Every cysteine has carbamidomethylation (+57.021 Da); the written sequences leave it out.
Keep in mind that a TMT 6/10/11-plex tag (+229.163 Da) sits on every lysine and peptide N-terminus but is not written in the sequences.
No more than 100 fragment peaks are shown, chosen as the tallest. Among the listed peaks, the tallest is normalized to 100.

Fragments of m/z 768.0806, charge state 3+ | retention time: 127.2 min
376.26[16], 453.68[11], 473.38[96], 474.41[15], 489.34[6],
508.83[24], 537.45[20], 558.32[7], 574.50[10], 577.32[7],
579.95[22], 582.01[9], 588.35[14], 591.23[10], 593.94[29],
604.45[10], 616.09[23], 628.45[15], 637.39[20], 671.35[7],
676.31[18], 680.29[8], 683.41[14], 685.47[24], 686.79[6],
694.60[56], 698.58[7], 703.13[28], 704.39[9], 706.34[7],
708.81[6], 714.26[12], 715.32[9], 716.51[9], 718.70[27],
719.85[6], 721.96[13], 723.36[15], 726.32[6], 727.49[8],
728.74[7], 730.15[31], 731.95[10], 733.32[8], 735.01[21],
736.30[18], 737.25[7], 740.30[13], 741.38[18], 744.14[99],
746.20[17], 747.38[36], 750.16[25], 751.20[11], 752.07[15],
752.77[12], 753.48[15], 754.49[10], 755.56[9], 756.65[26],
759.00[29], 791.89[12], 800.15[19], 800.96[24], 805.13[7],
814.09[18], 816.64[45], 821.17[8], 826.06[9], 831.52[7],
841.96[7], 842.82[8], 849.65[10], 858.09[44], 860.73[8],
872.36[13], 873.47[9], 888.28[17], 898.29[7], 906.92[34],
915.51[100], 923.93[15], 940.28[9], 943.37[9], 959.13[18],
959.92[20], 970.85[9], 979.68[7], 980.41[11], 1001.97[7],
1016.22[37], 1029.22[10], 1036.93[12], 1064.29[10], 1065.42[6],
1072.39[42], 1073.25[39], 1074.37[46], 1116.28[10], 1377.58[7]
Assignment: LTFCHQGLSNVLDDPK
Estimated confidence: 0.99
Other possibilities: -
PTMs: only the fixed ones | Error: +0.3 ppm | Bonds covered: 13 of 15 | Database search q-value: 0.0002 | Protein match: Dipeptidyl peptidase 9 (DPP9, Q86TI2) | Location: 222-237 | Precursor neutral mass: 2301.220 Da | Stretches of unproven order: T2-F3, C4-H5
Annotation:
376.26  y1
473.38  y2
474.41  y2 iso1
508.83  b6^2
537.45  b7^2
588.35  y3
591.23  b3
593.94  b8^2
637.39  b9^2
694.60  b10^2
703.13  y4
733.32  b4-H2O
744.14  b11^2
816.64  y5
858.09  b13^2
888.28  b5
915.51  y6 or b14^2
980.41  y15^2
1016.22  b6

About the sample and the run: Sample species: Homo sapiens. Conditions of this sample: run type: fraction series; material: hiPSC-derived pancreatic endocrine cells and adult pancreatic islets (mixed in TMT pool); extract: basic pH reversed-phase peptide fraction. The enzyme used for digestion was trypsin. Tandem mass spectra were obtained on Orbitrap Fusion by means of CID fragmentation. Low-resolution MS/MS; allow 0.5 m/z on fragment masses.